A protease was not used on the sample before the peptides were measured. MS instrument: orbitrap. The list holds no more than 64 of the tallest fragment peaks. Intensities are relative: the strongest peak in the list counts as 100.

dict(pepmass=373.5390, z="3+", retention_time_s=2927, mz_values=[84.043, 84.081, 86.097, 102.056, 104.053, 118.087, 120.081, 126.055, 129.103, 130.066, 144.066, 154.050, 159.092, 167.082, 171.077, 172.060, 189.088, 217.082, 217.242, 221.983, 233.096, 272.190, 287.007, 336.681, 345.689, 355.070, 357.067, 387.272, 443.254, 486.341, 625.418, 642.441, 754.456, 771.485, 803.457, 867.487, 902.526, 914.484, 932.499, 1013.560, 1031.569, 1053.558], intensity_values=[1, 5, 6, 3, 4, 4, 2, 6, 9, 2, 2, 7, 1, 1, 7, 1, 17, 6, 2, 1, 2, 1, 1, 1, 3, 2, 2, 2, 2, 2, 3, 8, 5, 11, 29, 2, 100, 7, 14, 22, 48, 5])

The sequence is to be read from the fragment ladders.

A precursor at m/z 373.5390 with charge 3+ means a neutral mass of 1117.595 Da.

The y ions, taken from the C-terminus, build up from water plus a proton (19.018):
y1 118.087: +99.069 = V
y3 387.272: +269.185 = possibly L/I + R (order not shown)
y4 486.341: +99.069 = V
y5 642.441: +156.100 = R
y6 771.485: +129.044 = E
y7 902.526: +131.041 = M
y8 1031.569: +129.043 = E
Taking the last y ion from MH+ leaves 87.03 = S

From these steps alone: SEMERV(269.185 Da)V.

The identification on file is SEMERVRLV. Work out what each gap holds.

RL weighs 269.185, for the gap of 269.185.
The whole peptide comes to 1117.591 Da, against 1117.595 measured.

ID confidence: 0.99
Peak annotations:
902.526: y7
1031.569: y8
1013.560: y8-H2O
189.088: a2
771.485: y6
642.441: y5
217.082: b2
86.097: immonium L/I
754.456: y6-NH3
118.087: y1
104.053: immonium M
102.056: immonium E
625.418: y5-NH3
486.341: y4
443.254: y7-NH3++
387.272: y3